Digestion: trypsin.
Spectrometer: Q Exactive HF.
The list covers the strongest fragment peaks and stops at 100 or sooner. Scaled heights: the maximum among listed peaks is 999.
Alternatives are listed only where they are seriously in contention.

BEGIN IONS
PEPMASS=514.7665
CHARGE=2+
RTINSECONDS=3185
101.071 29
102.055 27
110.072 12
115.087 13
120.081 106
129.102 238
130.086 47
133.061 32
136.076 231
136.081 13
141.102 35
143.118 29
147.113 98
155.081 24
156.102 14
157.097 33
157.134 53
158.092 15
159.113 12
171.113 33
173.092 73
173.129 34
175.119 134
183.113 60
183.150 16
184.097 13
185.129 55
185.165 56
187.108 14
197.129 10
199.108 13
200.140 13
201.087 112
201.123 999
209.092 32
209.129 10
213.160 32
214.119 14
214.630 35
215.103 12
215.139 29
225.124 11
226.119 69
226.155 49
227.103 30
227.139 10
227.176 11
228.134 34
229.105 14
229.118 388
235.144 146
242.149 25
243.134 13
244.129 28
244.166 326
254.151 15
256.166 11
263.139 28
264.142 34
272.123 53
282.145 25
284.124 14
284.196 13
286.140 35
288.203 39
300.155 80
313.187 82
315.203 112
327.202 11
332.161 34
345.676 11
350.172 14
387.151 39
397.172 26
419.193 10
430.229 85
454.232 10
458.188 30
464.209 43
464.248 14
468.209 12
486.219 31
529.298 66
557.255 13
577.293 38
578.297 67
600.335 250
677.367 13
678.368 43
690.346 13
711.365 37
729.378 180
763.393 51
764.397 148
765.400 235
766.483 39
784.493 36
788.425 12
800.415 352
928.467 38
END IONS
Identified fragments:
147.113  y1
244.166  y2
315.203  y3
430.229  y4
529.298  y5
600.335  y6
729.378  y7
800.415  y8
229.118  b2
300.155  b3
129.102  y1-18
130.086  y1-17
226.155  y2-18
227.139  y2-17
711.365  y7-18
282.145  b3-18
201.123  a2
143.118  int. AV-28
157.134  int. LA-28
171.113  int. AV
173.092  int. AE-28
185.129  int. LA
187.108  int. VD-28
201.087  int. AE
215.103  int. VD
272.123  int. AEA
284.124  int. DAP
286.140  int. AVD
102.055  E immonium
Peptide: DLAEAVDAPK (0.99)
Modifications: none
Molecular formula: C44H73N11O17
Theoretical neutral mass: 1027.5186 Da
Neutral mass: 1027.518 Da
Order not shown by the fragments: D1-L2